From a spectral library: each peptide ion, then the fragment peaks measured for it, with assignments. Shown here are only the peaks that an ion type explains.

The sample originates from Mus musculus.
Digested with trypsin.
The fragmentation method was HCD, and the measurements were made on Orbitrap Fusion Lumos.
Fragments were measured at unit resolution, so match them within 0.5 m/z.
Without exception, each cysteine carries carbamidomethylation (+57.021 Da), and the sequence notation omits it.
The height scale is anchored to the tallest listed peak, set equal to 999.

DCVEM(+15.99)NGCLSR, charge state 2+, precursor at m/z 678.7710
{175.1, 150} [y1]
{262.2, 278} [y2]
{276.1, 806} [b2]
{347.2, 106} [a3]
{375.1, 291} [b3 or y3]
{504.2, 137} [b4]
{535.2, 172} [y4]
{592.4, 260} [y5]
{633.3, 170} [b5-H2O]
{669.8, 230} [parent-H2O++]
{706.2, 285} [y6]
{707.4, 155} [y6 13C]
{853.3, 500} [y7]
{854.3, 224} [y7 13C]
{982.4, 999} [y8]
{983.4, 287} [y8 13C]
{1081.4, 314} [y9]
{1082.4, 115} [y9 13C]
Confidence: near certain, 99%